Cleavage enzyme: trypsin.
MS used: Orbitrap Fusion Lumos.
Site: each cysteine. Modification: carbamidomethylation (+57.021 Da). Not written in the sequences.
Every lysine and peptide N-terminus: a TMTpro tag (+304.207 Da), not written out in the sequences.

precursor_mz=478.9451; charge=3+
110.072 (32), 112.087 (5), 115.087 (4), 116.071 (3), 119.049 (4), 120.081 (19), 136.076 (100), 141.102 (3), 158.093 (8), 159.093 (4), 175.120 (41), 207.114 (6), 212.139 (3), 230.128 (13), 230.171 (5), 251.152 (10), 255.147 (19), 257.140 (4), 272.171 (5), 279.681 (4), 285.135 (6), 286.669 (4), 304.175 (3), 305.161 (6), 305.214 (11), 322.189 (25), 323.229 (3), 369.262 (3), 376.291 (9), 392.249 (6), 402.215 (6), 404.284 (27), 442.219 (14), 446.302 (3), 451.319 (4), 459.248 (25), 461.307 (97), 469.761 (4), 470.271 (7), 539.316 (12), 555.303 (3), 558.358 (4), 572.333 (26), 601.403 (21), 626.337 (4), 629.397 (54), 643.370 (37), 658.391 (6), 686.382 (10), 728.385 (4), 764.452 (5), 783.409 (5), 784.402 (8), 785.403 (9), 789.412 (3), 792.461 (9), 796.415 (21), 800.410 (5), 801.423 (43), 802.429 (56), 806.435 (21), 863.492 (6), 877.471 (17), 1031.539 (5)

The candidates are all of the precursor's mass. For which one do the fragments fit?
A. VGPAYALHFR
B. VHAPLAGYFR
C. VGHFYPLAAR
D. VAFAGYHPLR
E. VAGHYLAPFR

Option A.

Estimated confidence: 0.99
Ions assigned: y1 at 175.120; y2 at 322.189; y3 at 459.248; y3^2 at 230.128; y4 at 572.333; y4^2 at 286.669; y5 at 643.370; y6 at 806.435; y7 at 877.471; y9 at 1031.539; b1 at 404.284; b2 at 461.307; b3 at 558.358; b4 at 629.397; b5 at 792.461; b6 at 863.492; y1-NH3 at 158.093; y2-NH3 at 305.161; y3-NH3 at 442.219; y4-NH3 at 555.303; y5-NH3 at 626.337; y6-NH3 at 789.412; a1 at 376.291; a4 at 601.403; int(LH) at 251.152; int(HF-CO) at 257.140; int(HF) at 285.135; H immonium at 110.072; R-NH3 immonium at 112.087; F immonium at 120.081; Y immonium at 136.076; intact tag at 305.214